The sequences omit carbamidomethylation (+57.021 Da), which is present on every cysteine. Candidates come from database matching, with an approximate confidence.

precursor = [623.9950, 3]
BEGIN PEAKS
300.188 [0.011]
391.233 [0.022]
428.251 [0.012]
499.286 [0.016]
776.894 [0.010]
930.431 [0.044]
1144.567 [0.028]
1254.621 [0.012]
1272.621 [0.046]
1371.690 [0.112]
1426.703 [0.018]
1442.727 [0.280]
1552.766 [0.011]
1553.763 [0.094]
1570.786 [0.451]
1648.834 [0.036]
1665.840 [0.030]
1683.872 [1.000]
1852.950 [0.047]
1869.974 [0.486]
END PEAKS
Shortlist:
#1 SVIQAVQK[+86.0368]SEEGHPFK | 0.90
Elemental formula: C83H132N22O27
Calculated monoisotopic mass: 1868.9632 Da
Mass error: -0.0 ppm
Backbone bonds with an ion: 8 of 15
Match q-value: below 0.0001
Protein match: Reticulon-3 (Rtn3, Q9ES97)
Order not shown by the fragments: S1-V2, S9-H13, P14-K16
Labelled peaks: 391.233 = y3, 428.251 = b4, 499.286 = b5, 776.894 = y13-H2O^2, 930.431 = y8, 1144.567 = y9, 1254.621 = y10-H2O, 1272.621 = y10, 1371.690 = y11, 1442.727 = y12, 1552.766 = y13-H2O, 1553.763 = y13-NH3, 1570.786 = y13, 1683.872 = y14, 1869.974 = p

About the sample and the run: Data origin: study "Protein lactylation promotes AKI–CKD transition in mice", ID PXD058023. Species sampled: Mus musculus. Recorded for this sample: material: kidney. The peptides come from proteins digested with trypsin. Data were collected on timsTOF Pro. Fragment m/z values are singly charged equivalents where a charge could be assigned, and as recorded otherwise.